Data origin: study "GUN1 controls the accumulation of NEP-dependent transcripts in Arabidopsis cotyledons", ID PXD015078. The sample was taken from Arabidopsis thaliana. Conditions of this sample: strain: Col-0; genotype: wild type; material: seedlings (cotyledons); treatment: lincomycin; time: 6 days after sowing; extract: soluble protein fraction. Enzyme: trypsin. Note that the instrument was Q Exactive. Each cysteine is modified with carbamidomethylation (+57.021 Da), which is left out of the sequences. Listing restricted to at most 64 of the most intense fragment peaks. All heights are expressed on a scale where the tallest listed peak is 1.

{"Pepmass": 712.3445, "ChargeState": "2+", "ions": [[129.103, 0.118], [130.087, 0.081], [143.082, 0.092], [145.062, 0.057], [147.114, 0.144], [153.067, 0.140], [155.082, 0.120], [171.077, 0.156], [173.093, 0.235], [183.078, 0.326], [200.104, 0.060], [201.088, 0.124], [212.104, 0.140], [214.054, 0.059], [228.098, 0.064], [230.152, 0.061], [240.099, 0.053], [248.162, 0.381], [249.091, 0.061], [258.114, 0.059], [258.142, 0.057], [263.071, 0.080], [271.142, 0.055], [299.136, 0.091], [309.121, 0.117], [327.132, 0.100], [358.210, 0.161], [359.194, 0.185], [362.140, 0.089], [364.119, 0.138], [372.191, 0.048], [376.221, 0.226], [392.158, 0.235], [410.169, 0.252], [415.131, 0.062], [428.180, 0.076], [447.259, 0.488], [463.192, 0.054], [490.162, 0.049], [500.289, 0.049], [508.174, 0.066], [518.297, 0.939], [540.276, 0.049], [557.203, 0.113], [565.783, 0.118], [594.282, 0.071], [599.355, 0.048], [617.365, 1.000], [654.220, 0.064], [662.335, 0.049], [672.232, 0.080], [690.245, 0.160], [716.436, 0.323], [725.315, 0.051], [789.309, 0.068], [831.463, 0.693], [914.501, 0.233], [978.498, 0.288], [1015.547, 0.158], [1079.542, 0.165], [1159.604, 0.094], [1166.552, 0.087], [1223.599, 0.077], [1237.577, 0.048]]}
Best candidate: EAGSTM(ox)DVVAAQTK (confidence 99%)
Mods: oxidation on M6
Monoisotopic mass: 1422.6661 Da
Mass error: +5.9 ppm
Share of listed intensity explained: 77%
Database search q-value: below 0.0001
From protein: Triosephosphate isomerase, cytosolic (CTIMC, P48491)
Residues: 136-149
Order not fixed by the main ion series: E1-A2, G3-S4
Identified fragments:
- y1-H2O, 129.103
- y1-NH3, 130.087
- AA internal, 143.082
- GS internal, 145.062
- y1, 147.114
- a2, 173.093
- b2-H2O, 183.078
- AQ internal, 200.104
- b2, 201.088
- y2-H2O, 230.152
- b3-H2O, 240.099
- y2, 248.162
- TM(ox) internal, 249.091
- M(ox)D internal, 263.071
- AAQ internal, 271.142
- b4-H2O, 327.132
- y3-H2O, 358.210
- y3-NH3, 359.194
- M(ox)DV internal, 362.140
- TM(ox)D internal, 364.119
- AAQT internal, 372.191
- y3, 376.221
- b5-H2O, 428.180
- y4, 447.259
- TM(ox)DV internal, 463.192
- y5-H2O, 500.289
- y5, 518.297
- y10²⁺, 540.276
- y6-H2O, 599.355
- y6, 617.365
- b7-H2O, 690.245
- y7, 716.436
- b8-H2O, 789.309
- y8, 831.463
- y9-CH4SO, 914.501
- y9, 978.498
- y10-CH4SO, 1015.547
- y10, 1079.542
- y12-CH4SO, 1159.604
- y12, 1223.599